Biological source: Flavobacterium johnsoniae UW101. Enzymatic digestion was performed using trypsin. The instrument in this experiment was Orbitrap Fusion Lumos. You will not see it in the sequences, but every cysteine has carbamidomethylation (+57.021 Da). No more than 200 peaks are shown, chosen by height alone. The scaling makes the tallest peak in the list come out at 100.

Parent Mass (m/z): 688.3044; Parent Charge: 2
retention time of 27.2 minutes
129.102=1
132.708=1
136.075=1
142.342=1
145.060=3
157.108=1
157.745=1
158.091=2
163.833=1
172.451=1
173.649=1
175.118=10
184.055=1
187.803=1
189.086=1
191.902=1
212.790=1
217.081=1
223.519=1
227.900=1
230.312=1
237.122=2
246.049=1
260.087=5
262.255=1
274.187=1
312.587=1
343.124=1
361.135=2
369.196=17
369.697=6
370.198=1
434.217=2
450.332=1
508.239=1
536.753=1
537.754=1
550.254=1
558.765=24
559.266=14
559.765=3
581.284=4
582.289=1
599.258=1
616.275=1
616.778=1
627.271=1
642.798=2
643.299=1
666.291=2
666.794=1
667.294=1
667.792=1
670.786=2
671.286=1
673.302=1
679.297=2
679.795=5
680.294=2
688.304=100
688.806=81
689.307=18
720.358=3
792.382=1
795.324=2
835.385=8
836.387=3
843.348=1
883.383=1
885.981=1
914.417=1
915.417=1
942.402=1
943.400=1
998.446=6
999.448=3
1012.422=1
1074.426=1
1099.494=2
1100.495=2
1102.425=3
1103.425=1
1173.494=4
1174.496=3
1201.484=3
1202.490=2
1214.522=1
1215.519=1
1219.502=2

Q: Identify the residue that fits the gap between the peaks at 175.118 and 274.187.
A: Observed difference: 99.069. Matching residue: valine (V). Residue mass: 99.068.

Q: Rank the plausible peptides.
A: SGDTYDRFCVR (almost certain)

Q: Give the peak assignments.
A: 688.304 is parent++, 688.806 is parent++ M+1, 558.765 is y8++, 689.307 is parent++ M+2, 369.196 is y5++, 559.266 is y8++ M+1, 175.118 is y1, 835.385 is y6-NH3, 998.446 is y7-NH3, 369.697 is y5++ M+1, 679.795 is parent-NH3++, 260.087 is b3, 581.284 is y4, 1173.494 is a10, 559.765 is y8++ M+2, 1174.496 is a10 M+1, 999.448 is y7-NH3 M+1, 836.387 is y6-NH3 M+1, 145.060 is b2, 1201.484 is b10, 720.358 is y5-NH3, 1102.425 is b9, 361.135 is b4, 1202.490 is b10 M+1, 1099.494 is y8-NH3, 795.324 is b7, 680.294 is parent-NH3++ M+1, 1100.495 is y8-NH3 M+1, 679.297 is parent-H2O++, 158.091 is y1-NH3, 434.217 is y3, 616.275 is y9++, 1103.425 is b9 M+1, 343.124 is b4-H2O, 1215.519 is y9-NH3 M+1, 1214.522 is y9-NH3, 370.198 is y5++ M+2, 136.075 is Y immonium, 217.081 is int DT, 616.778 is y9++ M+1, 550.254 is y8-NH3++, 1074.426 is a9, 582.289 is y4 M+1, 942.402 is b8, 274.187 is y2, 189.086 is int DT-CO, 157.108 is y1-H2O, 508.239 is y7++

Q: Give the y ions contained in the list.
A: y1, y2, y3, y4, y5, y7, y8 and y9.

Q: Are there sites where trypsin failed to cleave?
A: Cleavage was missed after R7, for a total of 1.

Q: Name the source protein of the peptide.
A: NADH-quinone oxidoreductase subunit D (nuoD, A5FKI7), residues 271 to 281.

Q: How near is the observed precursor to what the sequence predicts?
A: The calculated m/z comes out at 688.3066, for an error of -3.2 ppm.